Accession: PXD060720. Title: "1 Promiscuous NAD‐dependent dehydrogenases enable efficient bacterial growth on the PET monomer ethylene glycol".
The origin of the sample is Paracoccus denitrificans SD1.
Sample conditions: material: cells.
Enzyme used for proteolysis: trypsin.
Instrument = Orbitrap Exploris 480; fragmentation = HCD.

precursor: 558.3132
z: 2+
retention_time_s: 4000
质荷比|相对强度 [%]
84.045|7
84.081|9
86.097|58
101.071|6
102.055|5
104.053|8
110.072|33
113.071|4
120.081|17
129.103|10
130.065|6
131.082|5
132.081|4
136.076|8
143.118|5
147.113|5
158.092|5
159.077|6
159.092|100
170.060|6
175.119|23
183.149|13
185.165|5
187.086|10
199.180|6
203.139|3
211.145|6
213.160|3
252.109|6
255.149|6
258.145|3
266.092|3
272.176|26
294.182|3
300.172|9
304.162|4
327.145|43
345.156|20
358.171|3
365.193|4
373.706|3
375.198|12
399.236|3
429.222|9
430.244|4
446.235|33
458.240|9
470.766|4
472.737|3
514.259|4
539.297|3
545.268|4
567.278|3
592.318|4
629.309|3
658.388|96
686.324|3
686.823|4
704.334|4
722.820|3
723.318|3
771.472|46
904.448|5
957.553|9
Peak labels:
175.119	y1 +R
304.162	y2 +E
375.198	y3 +A
446.235	y4 +A
658.388	y6 +VL
771.472	y7 +I
957.553	y8 +W
159.077	b2 +GT
345.156	b3 +W
458.240	b4 +I
158.092	y1-NH3
358.171	y3-NH3
470.766	y8-NH3++
327.145	b3-H2O
539.297	b5-H2O
131.082	a2
430.244	a4
185.165	int IV-CO
213.160	int IV
272.176	int WI-CO
300.172	int WI
399.236	int WIV
84.045	E-H2O immonium
86.097	L/I immonium
102.055	E immonium
159.092	W immonium
Peptide call: GTWIVLAAER [99%]
Elemental formula: C51H82N14O14 | Matched intensity: 69% | Protein match: Mammalian cell entry related domain protein (Pden_2692, A1B5I5) | Position in protein: 174-183 | Species: Paracoccus denitrificans | Precursor neutral mass: 1114.612 Da | Stretches of unproven order: G1-T2, V5-L6